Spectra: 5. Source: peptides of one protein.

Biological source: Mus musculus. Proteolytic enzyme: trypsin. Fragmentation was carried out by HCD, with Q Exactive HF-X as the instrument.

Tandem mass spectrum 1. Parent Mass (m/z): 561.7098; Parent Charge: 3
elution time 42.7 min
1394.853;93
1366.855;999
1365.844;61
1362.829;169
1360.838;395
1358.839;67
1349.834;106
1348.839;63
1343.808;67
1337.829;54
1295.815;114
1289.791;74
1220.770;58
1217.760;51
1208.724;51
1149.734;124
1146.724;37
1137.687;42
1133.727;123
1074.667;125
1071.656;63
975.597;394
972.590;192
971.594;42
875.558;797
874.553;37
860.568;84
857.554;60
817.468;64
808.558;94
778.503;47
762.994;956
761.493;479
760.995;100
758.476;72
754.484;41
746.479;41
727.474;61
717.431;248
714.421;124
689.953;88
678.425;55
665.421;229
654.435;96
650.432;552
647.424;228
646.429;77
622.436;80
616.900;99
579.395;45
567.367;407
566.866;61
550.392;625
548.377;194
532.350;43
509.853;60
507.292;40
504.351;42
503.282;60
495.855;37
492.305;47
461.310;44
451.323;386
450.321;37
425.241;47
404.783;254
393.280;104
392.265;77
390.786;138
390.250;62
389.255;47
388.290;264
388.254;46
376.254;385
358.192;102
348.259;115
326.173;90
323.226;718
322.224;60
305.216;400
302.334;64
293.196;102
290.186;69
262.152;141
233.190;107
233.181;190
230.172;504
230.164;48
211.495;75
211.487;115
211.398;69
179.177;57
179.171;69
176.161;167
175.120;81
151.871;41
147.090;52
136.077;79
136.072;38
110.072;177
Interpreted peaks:
* 305.216 = intact tag
* 326.173 = int. PLD
* 348.259 = a1
* 376.254 = b1
* 404.783 = b2^2+
* 425.241 = int. PLDV
* 451.323 = y1
* 509.853 = b4^2+
* 550.392 = y2
* 567.367 = b5^2+
* 616.900 = b6^2+
* 654.435 = y6^2+
* 665.421 = y3
* 758.476 = int. K[TMTpro]PLD
* 778.503 = y4
* 808.558 = b2
* 857.554 = y5-H2O
* 875.558 = y5
* 1133.727 = b5
Top candidate: [TMTpro]-AK[TMTpro]PLDVK[TMTpro] (99%)

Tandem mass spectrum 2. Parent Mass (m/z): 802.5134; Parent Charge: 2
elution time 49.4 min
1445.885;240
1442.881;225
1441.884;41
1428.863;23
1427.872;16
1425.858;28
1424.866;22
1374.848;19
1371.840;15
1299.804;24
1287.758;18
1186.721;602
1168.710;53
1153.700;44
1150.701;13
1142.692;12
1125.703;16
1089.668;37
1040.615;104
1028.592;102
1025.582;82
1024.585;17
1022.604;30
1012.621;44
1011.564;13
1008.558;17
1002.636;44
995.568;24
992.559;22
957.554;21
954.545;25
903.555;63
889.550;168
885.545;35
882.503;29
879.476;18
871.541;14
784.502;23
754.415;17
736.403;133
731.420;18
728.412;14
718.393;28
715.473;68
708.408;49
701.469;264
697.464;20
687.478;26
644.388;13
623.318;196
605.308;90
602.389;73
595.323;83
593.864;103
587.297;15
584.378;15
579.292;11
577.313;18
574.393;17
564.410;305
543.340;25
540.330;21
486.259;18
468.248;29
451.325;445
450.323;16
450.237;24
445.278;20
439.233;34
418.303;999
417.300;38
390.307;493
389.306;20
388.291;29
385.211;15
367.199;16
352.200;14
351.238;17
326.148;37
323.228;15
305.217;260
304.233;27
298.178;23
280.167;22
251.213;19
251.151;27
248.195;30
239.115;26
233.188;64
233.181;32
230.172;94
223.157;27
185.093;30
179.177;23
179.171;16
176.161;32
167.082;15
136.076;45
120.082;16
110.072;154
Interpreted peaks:
* 110.072 = imm(H)
* 167.082 = int. PS-H2O
* 185.093 = int. PS
* 223.157 = int. HI-CO
* 239.115 = int. TH
* 251.151 = int. HI
* 280.167 = int. PSI-H2O
* 298.178 = int. PSI
* 305.217 = intact tag
* 326.148 = int. STH
* 352.200 = int. THI
* 385.211 = int. PSIS
* 390.307 = a1
* 418.303 = b1
* 439.233 = int. ISTH
* 445.278 = y5^2+
* 451.325 = y1
* 486.259 = int. PSIST
* 564.410 = y2
* 574.393 = a3
* 584.378 = b3-H2O
* 593.864 = y8^2+
* 602.389 = b3
* 623.318 = int. PSISTH
* 687.478 = a4
* 697.464 = b4-H2O
* 701.469 = y3
* 715.473 = b4
* 784.502 = b5-H2O
* 871.541 = y5-H2O
* 885.545 = b6-H2O
* 889.550 = y5
* 903.555 = b6
* 1002.636 = y6
* 1012.621 = a7
* 1022.604 = b7-H2O
* 1040.615 = b7
* 1089.668 = y7
* 1125.703 = a8
* 1153.700 = b8
* 1168.710 = y8-H2O
* 1186.721 = y8
Top candidate: [TMTpro]-IPSISTHIK[TMTpro] (99%)

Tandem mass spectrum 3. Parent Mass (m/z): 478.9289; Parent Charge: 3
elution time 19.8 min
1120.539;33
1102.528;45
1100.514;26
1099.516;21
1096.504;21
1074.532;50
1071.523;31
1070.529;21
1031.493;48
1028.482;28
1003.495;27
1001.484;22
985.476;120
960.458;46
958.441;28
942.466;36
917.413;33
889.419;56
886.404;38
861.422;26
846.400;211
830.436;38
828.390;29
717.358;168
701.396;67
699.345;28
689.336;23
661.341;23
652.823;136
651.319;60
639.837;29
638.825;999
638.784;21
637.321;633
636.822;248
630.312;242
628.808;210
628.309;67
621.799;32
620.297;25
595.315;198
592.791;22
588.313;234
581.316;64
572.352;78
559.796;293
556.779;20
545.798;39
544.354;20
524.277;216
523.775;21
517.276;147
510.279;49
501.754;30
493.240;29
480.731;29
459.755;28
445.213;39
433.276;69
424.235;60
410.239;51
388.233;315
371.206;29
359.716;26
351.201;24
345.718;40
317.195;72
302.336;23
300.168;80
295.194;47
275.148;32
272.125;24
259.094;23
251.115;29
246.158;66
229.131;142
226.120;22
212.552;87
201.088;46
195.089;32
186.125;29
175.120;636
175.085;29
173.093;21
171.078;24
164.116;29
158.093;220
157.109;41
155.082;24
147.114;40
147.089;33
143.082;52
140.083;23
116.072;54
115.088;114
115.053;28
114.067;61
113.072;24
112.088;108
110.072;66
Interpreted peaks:
* 112.088 = imm(R-NH3)
* 115.088 = int. AA-CO
* 143.082 = int. AA
* 157.109 = y1-H2O
* 158.093 = y1-NH3
* 173.093 = int. EA-CO
* 175.120 = y1
* 201.088 = int. EA
* 229.131 = y2-NH3
* 246.158 = y2
* 259.094 = int. EE
* 272.125 = int. AEA
* 295.194 = b2^2+
* 300.168 = y3-NH3
* 317.195 = y3
* 351.201 = b3-NH3^2+
* 359.716 = b3^2+
* 371.206 = y4-NH3
* 388.233 = y4
* 424.235 = b4^2+
* 433.276 = b1
* 459.755 = b5^2+
* 493.240 = y9-NH3^2+
* 501.754 = y9^2+
* 517.276 = y5
* 524.277 = b6^2+
* 559.796 = b7^2+
* 572.352 = b2-NH3
* 588.313 = y6
* 595.315 = b8^2+
* 699.345 = y7-H2O
* 701.396 = b3-NH3
* 717.358 = y7
* 828.390 = y8-H2O
* 830.436 = b4-NH3
* 846.400 = y8
* 985.476 = y9-NH3
Top candidate: [TMTpro]-QREEAEAAAR (99%)

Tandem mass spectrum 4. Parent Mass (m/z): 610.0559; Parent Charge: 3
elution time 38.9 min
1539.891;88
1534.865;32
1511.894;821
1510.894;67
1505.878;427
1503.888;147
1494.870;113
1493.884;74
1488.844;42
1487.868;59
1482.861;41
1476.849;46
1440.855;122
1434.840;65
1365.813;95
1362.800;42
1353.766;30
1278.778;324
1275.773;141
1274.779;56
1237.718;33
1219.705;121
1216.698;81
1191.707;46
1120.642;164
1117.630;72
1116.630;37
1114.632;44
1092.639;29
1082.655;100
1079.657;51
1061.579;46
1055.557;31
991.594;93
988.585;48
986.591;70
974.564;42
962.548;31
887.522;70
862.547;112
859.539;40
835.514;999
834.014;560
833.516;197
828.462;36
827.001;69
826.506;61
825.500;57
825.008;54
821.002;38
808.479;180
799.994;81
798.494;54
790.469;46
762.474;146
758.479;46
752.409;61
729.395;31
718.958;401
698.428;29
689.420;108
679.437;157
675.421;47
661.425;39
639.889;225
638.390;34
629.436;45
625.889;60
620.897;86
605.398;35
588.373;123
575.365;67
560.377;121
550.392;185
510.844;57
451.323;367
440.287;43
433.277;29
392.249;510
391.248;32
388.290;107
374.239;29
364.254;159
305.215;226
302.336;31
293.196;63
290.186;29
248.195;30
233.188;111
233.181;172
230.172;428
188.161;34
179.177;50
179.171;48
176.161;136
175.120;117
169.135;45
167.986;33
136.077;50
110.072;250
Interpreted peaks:
* 305.215 = intact tag
* 364.254 = a1
* 392.249 = b1
* 451.323 = y1
* 510.844 = b4^2+
* 550.392 = y2
* 560.377 = a3
* 575.365 = b5^2+
* 588.373 = b3
* 620.897 = y5^2+
* 629.436 = int. PVK[TMTpro]
* 639.889 = b6^2+
* 661.425 = y3-H2O
* 679.437 = y3
* 689.420 = b7^2+
* 718.958 = y7^2+
* 758.479 = int. PVK[TMTpro]E
* 790.469 = y4-H2O
* 808.479 = y4
* 887.522 = int. PVK[TMTpro]EE
* 986.591 = int. PVK[TMTpro]EEV
Top candidate: [TMTpro]-SPVK[TMTpro]EEVK[TMTpro] (99%)

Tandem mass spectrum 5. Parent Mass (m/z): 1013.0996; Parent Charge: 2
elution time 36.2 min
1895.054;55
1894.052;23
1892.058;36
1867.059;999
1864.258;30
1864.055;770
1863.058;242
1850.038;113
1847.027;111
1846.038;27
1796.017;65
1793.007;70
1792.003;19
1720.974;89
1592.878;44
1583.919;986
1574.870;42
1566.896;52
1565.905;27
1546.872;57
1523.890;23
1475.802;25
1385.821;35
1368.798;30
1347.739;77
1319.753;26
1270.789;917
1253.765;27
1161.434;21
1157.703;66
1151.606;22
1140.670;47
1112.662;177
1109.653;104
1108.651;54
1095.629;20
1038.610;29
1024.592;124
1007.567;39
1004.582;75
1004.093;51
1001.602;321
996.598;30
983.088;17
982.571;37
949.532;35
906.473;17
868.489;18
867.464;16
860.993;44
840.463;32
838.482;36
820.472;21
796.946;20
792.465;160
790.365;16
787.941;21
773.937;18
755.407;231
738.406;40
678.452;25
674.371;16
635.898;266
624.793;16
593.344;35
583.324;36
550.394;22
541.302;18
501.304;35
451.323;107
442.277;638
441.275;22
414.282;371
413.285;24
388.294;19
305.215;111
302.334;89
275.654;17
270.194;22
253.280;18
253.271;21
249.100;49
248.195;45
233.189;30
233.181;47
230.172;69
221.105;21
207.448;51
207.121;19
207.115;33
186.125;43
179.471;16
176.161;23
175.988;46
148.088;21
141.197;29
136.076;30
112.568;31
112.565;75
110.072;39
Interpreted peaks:
* 110.072 = imm(H)
* 270.194 = int. IR
* 305.215 = intact tag
* 414.282 = a1
* 442.277 = b1
* 451.323 = y1
* 501.304 = y6^2+
* 550.394 = y2
* 583.324 = int. PTDIR
* 635.898 = y8^2+
* 674.371 = b9^2+
* 678.452 = y3
* 738.406 = b10^2+
* 755.407 = b4
* 787.941 = b11^2+
* 792.465 = y11^2+
* 868.489 = b5
* 996.598 = a6
* 1001.602 = y6
* 1004.093 = parent-H2O^2+
* 1004.582 = parent-NH3^2+
* 1007.567 = b6-NH3
* 1024.592 = b6
* 1140.670 = y7-NH3
* 1157.703 = y7
* 1253.765 = y8-NH3
* 1270.789 = y8
* 1319.753 = a9
* 1347.739 = b9
* 1368.798 = y9-NH3
* 1385.821 = y9
* 1475.802 = b10
* 1546.872 = a11
* 1565.905 = y11-H2O
* 1566.896 = y11-NH3
* 1574.870 = b11
* 1583.919 = y11
Top candidate: [TMTpro]-HPTDIRPPEQVK[TMTpro] (99%)

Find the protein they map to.
Neurofilament heavy polypeptide (Nefh, P19246).

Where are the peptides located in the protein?
QREEAEAAAR (189-198), IPSISTHIK (427-435), AKPLDVK (827-833), HPTDIRPPEQVK (847-858), SPVKEEVK (888-895).

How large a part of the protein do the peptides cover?
A total of 46 of 1090 residues (4%).